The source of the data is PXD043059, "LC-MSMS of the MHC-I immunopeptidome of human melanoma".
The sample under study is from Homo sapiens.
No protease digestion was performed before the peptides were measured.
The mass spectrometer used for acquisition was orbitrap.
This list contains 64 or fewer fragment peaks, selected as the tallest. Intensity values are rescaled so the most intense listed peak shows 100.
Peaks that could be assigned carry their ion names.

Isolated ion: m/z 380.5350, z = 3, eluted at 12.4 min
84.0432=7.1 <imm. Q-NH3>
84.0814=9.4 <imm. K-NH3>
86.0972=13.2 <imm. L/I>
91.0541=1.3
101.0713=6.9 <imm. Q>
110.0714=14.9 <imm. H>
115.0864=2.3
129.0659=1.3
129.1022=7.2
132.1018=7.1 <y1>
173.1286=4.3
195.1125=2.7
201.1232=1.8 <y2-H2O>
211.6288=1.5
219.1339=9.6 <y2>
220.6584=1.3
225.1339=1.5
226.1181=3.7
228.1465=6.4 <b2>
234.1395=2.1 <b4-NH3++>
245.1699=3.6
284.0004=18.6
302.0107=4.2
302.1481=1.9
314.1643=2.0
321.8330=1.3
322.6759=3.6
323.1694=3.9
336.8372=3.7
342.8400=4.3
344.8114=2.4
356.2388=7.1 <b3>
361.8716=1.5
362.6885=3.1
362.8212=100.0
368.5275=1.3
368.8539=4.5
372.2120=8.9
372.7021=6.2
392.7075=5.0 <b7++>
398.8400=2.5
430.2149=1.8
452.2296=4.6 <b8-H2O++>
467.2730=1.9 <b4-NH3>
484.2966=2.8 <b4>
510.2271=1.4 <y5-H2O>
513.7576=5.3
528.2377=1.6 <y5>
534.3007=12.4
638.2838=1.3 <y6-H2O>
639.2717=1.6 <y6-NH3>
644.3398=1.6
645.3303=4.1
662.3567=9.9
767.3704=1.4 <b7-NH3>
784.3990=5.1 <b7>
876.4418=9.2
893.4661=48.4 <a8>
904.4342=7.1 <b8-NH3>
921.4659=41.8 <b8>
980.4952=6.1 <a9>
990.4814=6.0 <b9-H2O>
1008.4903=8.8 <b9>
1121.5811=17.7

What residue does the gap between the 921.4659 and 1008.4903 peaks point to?
Gap of 87.0244 observed, consistent with residue mass 87.0320 for serine (S).

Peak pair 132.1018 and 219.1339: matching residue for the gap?
The two peaks differ by 87.0321; this matches serine (S), residue mass 87.0320.

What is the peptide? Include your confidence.
RAKQQGDHSL (prob. 99%)